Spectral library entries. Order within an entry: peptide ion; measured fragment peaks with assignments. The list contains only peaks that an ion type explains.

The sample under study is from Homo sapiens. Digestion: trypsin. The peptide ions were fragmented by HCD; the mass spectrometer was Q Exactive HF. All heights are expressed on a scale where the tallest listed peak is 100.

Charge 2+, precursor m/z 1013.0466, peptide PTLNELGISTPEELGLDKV
• mz=171.112; height=26; label=a(2)
• mz=181.097; height=44; label=b(2)-H2O
• mz=199.107; height=43; label=b(2)
• mz=246.181; height=33; label=y(2)
• mz=294.182; height=34; label=b(3)-H2O
• mz=312.192; height=15; label=b(3)
• mz=329.181; height=12; label=internal TLN
• mz=356.146; height=17; label=internal PEE
• mz=357.176; height=42; label=internal LNE
• mz=361.207; height=16; label=y(3)
• mz=409.209; height=12; label=b(4)-NH3
• mz=426.241; height=29; label=b(4)
• mz=527.280; height=27; label=a(5)
• mz=531.316; height=45; label=y(5)
• mz=538.254; height=21; label=b(5)-NH3
• mz=555.279; height=73; label=b(5)
• mz=644.396; height=24; label=y(6)
• mz=650.351; height=16; label=b(6)-H2O
• mz=668.363; height=34; label=b(6)
• mz=708.353; height=28; label=b(7)-NH3
• mz=725.374; height=18; label=b(7)
• mz=773.436; height=13; label=y(7)
• mz=821.434; height=16; label=b(8)-NH3
• mz=838.455; height=16; label=b(8)
• mz=999.536; height=84; label=y(9)
• mz=1100.590; height=31; label=y(10)
• mz=1187.616; height=100; label=y(11)
• mz=1300.685; height=14; label=y(12)
• mz=1357.724; height=86; label=y(13)
• mz=1470.803; height=29; label=y(14)
• mz=1713.881; height=18; label=y(16)
Chance of being right: 0.99